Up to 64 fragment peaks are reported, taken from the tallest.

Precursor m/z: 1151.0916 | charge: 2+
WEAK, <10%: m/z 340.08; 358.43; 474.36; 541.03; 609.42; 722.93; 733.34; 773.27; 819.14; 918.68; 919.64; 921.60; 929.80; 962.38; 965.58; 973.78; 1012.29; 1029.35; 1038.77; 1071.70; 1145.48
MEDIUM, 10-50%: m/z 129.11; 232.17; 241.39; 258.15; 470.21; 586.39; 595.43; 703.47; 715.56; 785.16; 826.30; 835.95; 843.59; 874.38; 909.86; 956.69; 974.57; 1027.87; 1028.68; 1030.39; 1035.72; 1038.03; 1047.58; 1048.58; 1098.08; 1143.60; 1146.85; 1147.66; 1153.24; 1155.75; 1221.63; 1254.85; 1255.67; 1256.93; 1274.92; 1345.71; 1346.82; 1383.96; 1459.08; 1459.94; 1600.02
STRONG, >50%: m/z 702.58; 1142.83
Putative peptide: VKQETQEIAKVESEPMLEGR (prob. 0.99)
PTMs: none
Chemical formula: C97H165N27O35S
Error: +0.2 ppm
Intensity explained: 43%
Bonds covered: 11 of 19
From protein: Translation initiation factor IF-3 (infC, B7KV98)
Protein positions: 145-164
Protein's organism: Methylorubrum extorquens
Order taken from the database: V1-Q3, E4-T5, Q6-E7, S13-E14, P15-M16, L17-E18, G19-R20
Ions assigned:
m/z 232.17: y2
m/z 474.36: y4
m/z 586.39: b5
m/z 702.58: y6
m/z 703.47: y6 iso1
m/z 843.59: b7
m/z 918.68: y8
m/z 956.69: b8
m/z 973.78: y17++
m/z 1027.87: b9
m/z 1047.58: y9
m/z 1048.58: y9 iso1
m/z 1146.85: y10
m/z 1147.66: y10 iso1
m/z 1155.75: b10
m/z 1254.85: b11
m/z 1274.92: y11
m/z 1345.71: y12
m/z 1346.82: y12 iso1
m/z 1383.96: b12
m/z 1459.08: y13
m/z 1600.02: b14

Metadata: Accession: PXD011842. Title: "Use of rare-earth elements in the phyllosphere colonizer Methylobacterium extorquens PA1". Sample organism: Methylorubrum extorquens PA1. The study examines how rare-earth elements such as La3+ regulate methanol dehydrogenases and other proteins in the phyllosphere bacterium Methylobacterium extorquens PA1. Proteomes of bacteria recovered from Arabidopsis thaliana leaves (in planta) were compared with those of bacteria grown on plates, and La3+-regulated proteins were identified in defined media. Conditions of this sample: strain: PA1; material: bacterial cells. The digestion used trypsin. Fragmentation was carried out by HCD, with Orbitrap Fusion as the instrument. Low-resolution MS/MS; allow 0.5 m/z on fragment masses.